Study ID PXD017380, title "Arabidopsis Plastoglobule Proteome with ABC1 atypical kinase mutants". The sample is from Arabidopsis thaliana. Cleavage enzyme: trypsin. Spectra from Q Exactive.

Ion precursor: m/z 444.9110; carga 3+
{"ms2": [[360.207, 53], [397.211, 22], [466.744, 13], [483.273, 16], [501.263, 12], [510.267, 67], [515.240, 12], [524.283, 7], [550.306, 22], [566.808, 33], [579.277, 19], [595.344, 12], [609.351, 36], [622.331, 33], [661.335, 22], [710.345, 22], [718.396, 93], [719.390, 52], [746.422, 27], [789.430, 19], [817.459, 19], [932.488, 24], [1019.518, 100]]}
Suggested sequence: LSLSDAHVLSYK - 99%
Chemical formula: C60H97N15O19; Monoisotopic mass: 1331.7085 Da; Cleavages seen: 7 of 11; Order not shown by the fragments: L1-S2, V8-L9, S10-K12
Fragment ions:
* 397.211 = y3
* 466.744 = y8^2+
* 501.263 = y9-H2O^2+
* 510.267 = y9^2+
* 566.808 = y10^2+
* 609.351 = y5
* 746.422 = y6
* 817.459 = y7
* 932.488 = y8
* 1019.518 = y9